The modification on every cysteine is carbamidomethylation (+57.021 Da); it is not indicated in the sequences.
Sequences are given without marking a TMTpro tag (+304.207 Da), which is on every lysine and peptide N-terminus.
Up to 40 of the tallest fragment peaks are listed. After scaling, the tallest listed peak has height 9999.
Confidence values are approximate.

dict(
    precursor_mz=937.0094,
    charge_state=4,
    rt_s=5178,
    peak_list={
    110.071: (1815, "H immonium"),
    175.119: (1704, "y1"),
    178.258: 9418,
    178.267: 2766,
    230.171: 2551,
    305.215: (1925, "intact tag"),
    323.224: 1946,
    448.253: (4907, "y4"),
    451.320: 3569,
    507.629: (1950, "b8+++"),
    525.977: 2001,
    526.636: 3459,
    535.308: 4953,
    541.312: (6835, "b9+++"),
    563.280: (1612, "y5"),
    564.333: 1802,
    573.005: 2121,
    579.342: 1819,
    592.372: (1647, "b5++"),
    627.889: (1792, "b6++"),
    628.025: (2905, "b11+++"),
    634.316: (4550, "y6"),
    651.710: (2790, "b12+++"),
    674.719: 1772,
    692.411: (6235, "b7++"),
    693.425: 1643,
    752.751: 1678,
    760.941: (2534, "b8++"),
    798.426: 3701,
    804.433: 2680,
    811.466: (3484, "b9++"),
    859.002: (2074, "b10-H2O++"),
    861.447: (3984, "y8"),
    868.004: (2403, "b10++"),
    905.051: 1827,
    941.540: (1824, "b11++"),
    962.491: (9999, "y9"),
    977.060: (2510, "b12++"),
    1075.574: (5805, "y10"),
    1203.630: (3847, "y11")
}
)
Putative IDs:
  LDKFAAEHTIFASNTSSLQITNIAN[+0.9840]ATTR (high, 98%)
Modified residues: deamidation on N25; Molecular formula: C152[13C]14H268N40[15N]4O53; Calculated monoisotopic mass: 3743.9979 Da; Matched intensity: 61%; Bonds covered: 16 of 28; Taxon: Mus musculus; Observed mass: 3744.008 Da; Residues whose order the peaks leave open: L1-A5, S13-L18, N22-I23, A26-T28

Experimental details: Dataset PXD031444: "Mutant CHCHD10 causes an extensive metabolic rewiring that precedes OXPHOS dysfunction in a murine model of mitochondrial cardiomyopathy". In terms of species, the sample is from Mus musculus. Sample details: material: heart. Peptides were generated by digestion with trypsin. For these measurements the instrument was Orbitrap Fusion Lumos and fragmentation was done by HCD.